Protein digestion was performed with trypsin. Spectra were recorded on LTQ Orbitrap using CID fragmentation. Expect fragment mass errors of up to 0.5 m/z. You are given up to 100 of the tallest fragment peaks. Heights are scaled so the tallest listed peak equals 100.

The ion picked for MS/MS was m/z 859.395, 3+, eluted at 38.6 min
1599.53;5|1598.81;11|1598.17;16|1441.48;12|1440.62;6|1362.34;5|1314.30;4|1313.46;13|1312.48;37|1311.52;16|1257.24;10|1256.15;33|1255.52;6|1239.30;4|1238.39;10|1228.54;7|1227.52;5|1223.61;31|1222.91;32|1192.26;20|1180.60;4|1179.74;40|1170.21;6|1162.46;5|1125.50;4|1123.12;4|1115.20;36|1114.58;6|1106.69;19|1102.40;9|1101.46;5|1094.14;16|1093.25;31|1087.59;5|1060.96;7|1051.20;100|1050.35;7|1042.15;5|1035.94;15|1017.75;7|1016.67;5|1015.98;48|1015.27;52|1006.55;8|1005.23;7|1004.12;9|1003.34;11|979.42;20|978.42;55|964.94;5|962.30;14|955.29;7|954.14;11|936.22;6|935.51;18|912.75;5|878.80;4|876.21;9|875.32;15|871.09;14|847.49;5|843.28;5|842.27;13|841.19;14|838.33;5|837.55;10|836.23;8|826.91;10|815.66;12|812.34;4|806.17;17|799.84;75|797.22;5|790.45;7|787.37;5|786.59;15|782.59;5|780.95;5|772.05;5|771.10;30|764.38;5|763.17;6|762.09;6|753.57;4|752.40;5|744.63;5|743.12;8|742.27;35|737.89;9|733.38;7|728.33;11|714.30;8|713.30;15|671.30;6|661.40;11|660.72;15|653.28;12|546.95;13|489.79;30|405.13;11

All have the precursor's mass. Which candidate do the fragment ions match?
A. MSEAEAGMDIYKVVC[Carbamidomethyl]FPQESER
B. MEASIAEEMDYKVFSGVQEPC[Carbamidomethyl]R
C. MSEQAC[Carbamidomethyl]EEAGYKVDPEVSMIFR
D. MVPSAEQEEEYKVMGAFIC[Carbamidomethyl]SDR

MSEQAC[Carbamidomethyl]EEAGYKVDPEVSMIFR, listed as C. Matched fragment ions of the b and y series: 11 for A, 2 for B, 26 for C and 3 for D.

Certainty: 99%
What each peak is: 489.79 -> y8^2+, 546.95 -> b5, 653.28 -> y5, 660.72 -> y11^2+, 742.27 -> y12^2+ or b13^2+, 771.10 -> y13^2+, 786.59 -> y20^3+, 799.84 -> b14^2+, 806.17 -> y14^2+, 815.66 -> y21^3+, 836.23 -> b7, 871.09 -> y15^2+, 912.75 -> b16^2+, 935.51 -> y16^2+, 962.30 -> b17^2+, 964.94 -> b8, 978.42 -> y8, 979.42 -> y8 13C, 1015.27 -> y17^2+, 1035.94 -> b9, 1051.20 -> y18^2+, 1093.25 -> y9, 1094.14 -> y9 13C, 1115.20 -> y19^2+, 1179.74 -> y20^2+, 1192.26 -> y10, 1222.91 -> y21^2+, 1256.15 -> b11, 1257.24 -> b11 13C